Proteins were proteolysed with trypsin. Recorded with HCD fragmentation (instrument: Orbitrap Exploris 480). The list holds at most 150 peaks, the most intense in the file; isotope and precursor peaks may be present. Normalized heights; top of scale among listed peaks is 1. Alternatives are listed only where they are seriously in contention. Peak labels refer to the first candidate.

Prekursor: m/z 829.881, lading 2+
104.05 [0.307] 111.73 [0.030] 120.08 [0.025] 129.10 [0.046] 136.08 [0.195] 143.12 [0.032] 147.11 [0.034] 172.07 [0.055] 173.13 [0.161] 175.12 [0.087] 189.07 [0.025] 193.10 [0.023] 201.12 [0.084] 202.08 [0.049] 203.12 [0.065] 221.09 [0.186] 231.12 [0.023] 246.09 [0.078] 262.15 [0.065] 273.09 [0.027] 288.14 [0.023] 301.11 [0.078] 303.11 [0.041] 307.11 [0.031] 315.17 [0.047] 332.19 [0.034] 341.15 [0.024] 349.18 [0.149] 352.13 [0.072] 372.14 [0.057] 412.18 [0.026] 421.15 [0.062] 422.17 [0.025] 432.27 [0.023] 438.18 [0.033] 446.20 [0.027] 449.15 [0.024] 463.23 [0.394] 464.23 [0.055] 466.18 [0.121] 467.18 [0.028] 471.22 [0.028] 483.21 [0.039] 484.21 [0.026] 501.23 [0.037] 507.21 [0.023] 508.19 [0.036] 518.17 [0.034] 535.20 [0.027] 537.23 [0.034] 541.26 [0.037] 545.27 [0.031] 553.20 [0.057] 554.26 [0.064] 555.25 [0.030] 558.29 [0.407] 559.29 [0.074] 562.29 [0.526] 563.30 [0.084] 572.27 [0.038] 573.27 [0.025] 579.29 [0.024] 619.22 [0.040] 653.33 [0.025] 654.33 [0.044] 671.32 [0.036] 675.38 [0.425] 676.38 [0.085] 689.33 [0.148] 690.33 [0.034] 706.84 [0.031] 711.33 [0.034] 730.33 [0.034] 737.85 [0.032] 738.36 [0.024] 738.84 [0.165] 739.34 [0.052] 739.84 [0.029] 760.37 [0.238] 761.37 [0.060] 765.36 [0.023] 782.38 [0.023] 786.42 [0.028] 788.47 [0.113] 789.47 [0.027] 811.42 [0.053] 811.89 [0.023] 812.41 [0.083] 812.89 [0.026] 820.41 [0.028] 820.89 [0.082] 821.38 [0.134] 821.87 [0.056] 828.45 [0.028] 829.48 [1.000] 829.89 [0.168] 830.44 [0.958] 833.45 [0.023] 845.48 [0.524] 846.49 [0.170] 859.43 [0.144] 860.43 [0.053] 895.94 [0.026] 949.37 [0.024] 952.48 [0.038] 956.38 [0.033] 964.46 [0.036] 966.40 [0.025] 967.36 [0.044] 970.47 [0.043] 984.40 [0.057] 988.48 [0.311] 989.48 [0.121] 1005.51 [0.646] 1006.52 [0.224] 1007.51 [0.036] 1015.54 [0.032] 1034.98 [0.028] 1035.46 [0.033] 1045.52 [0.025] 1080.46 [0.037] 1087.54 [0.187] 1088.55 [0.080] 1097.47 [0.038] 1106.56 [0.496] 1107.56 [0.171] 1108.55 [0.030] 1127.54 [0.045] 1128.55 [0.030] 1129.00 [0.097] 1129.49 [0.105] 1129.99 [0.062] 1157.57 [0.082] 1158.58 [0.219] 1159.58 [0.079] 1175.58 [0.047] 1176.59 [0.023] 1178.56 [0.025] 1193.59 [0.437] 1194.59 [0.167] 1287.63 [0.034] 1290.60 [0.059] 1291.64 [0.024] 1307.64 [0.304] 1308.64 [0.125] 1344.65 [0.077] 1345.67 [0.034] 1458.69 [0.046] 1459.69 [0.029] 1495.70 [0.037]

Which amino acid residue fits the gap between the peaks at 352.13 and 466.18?
A residue mass of 114.04, that of asparagine (N), matches the observed gap of 114.05.

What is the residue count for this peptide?
The peptide has 15 residues.

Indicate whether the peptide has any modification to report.
Yep: carbamidomethylation on C7.

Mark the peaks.
175.12,y1 +R
262.15,y2 +S
349.18,y3 +S
463.23,y4 +N
562.29,y5 +V
675.38,y6 +I
788.47,y7 +L
845.48,y8 +G
1005.51,y9 +C[Carbamidomethyl]
1106.56,y10 +T
1193.59,y11 +S
1307.64,y12 +N
654.33,y12^2+
1495.70,y14 +GM
221.09,b2 +YG
352.13,b3 +M
466.18,b4 +N
553.20,b5 +S
984.40,b9
1097.47,b10 +I
446.20,y4-NH3
1175.58,y11-H2O
1290.60,y12-NH3
711.33,y13-NH3^2+
967.36,b9-NH3
193.10,a2
821.38,p-NH3^2+
189.07,GM internal
202.08,NS internal
246.09,MN internal
303.11,GMN internal
104.05,M immonium
136.08,Y immonium
464.23,y4 isotope
467.18,b4 isotope
563.30,y5 isotope
676.38,y6 isotope
789.47,y7 isotope
821.87,p-NH3^2+ isotope
846.49,y8 isotope
1006.52,y9 isotope
1007.51,y9 2nd isotope
1107.56,y10 isotope
1176.59,y11-H2O isotope
1194.59,y11 isotope
1308.64,y12 isotope

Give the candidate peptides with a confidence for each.
1. YGMNSTC[Carbamidomethyl]GLIVNSSR [secure, 99%]

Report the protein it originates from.
Orotidine 5'-phosphate decarboxylase (pyrF, Q8A012, Bacteroides thetaiotaomicron), residues 226 to 240; the same sequence is also encoded elsewhere (other genes: 2).